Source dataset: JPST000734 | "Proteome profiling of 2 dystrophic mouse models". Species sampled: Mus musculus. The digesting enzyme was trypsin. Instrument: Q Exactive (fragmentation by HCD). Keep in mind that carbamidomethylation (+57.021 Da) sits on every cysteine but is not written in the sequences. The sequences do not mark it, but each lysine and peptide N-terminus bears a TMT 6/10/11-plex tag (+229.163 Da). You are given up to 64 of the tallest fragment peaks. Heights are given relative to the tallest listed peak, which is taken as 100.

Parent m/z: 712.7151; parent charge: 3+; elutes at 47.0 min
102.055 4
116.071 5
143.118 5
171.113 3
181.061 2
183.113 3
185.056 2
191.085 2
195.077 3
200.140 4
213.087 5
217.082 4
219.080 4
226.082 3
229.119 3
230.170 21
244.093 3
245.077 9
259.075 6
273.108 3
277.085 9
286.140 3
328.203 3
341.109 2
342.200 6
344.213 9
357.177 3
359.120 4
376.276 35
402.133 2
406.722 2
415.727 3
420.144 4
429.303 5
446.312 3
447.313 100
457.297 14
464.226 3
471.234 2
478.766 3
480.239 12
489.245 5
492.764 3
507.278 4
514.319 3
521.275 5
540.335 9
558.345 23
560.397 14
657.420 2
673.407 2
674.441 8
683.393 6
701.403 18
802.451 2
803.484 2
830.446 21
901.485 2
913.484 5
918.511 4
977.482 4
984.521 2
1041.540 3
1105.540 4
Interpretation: NLTE[Methyl]EM[Oxidation]AGLDENIAK
Probability: 0.90
Formula: C85[13C]8H156N20[15N]2O32S; Theoretical neutral mass: 2135.1186 Da; Error: +2.3 ppm; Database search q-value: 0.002; Precursor neutral mass: 2135.123 Da
Interpreted peaks: 376.276 (y1), 447.313 (y2), 560.397 (y3), 674.441 (y4), 803.484 (y5), 918.511 (y6), 344.213 (b1), 457.297 (b2), 558.345 (b3), 701.403 (b4), 830.446 (b5), 977.482 (b6), 1105.540 (b8), 657.420 (y4-NH3), 901.485 (y6-NH3), 540.335 (b3-H2O), 683.393 (b4-H2O), 913.484 (b6-CH4SO), 984.521 (b7-CH4SO), 1041.540 (b8-CH4SO), 429.303 (a2), 673.407 (a4), 802.451 (a5), 143.118 (GL-CO internal), 171.113 (GL internal), 191.085 (M[Oxidation]A-CO internal), 217.082 (DE-CO internal), 219.080 (M[Oxidation]A internal), 226.082 (EN-H2O internal), 229.119 (LD internal), 244.093 (EN internal), 245.077 (DE internal), 259.075 (EM[Oxidation]-H2O internal), 273.108 (E[Methyl]E internal), 277.085 (EM[Oxidation] internal), 286.140 (GLD internal), 341.109 (DEN-H2O internal), 357.177 (ENI internal), 359.120 (DEN internal), 402.133 (E[Methyl]EM[Oxidation]-H2O internal), 420.144 (E[Methyl]EM[Oxidation] internal), 102.055 (imm. E), 230.170 (intact tag)